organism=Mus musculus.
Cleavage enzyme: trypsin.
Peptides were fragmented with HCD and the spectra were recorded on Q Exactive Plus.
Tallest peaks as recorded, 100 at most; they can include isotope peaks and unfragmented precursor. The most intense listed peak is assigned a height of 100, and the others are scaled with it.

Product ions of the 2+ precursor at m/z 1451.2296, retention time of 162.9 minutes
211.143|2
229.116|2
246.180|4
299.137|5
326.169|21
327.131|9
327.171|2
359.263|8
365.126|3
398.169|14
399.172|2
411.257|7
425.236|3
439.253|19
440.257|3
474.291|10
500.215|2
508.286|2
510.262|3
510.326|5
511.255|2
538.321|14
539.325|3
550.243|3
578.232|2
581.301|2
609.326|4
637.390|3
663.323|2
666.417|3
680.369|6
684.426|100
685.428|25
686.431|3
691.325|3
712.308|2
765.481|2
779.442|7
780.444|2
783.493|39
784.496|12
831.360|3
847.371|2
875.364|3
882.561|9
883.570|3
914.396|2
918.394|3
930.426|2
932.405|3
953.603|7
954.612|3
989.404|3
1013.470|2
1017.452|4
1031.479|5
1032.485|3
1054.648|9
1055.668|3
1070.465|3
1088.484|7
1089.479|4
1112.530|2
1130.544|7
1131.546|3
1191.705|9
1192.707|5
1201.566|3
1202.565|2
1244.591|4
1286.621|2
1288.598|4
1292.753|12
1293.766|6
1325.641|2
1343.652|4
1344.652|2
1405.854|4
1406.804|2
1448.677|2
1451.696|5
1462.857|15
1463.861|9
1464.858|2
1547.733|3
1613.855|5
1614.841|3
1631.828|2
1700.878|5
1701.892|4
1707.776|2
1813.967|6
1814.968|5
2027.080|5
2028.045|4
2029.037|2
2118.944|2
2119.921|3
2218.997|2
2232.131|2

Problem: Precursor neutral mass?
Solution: 2900.445 Da = 2 × (m/z − 1.00728).

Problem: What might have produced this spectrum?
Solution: YYALC[+57.0215]GFGGVLSC[+47.9847]GLTHTAVVPLDLVK [fairly high]

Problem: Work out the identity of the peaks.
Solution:
- y6, 684.426
- y7, 783.493
- y6 13C, 685.428
- internal PLD, 326.169
- internal PLDL, 439.253
- y14, 1462.857
- internal PLDLV, 538.321
- b3, 398.169
- y12, 1292.753
- y7 13C, 784.496
- y4, 474.291
- y11, 1191.705
- y14 13C, 1463.861
- y10, 1054.648
- y8, 882.561
- b2, 327.131
- y3, 359.263
- y9, 953.603
- b10, 1088.484
- y12 13C, 1293.766
- y17, 1813.967
- y16, 1700.878
- a2, 299.137
- y20, 2027.080
- y17 13C, 1814.968
- y15, 1613.855
- y11 13C, 1192.707
- y2, 246.180
- y16 13C, 1701.892
- b10 13C, 1089.479
- y13, 1405.854
- b12, 1288.598
- y6 13C2, 686.431
- y9 13C, 954.612
- b8, 932.405
- y8 13C, 883.570
- internal VPLD, 425.236
- internal PLDLV 13C, 539.325
- b7, 875.364
- internal C[+57.0215]GF, 365.126
- b10-H2O, 1070.465
- internal PLDL 13C, 440.257
- b11, 1201.566
- y6-H2O, 666.417
- b9, 989.404
- internal PL, 211.143
- a7, 847.371
- b3 13C, 399.172
- b4, 511.255
- internal PLD 13C, 327.171
- internal LD, 229.116
- y14 13C2, 1464.858
- b20, 2118.944
- y7-H2O, 765.481
- b11 13C, 1202.565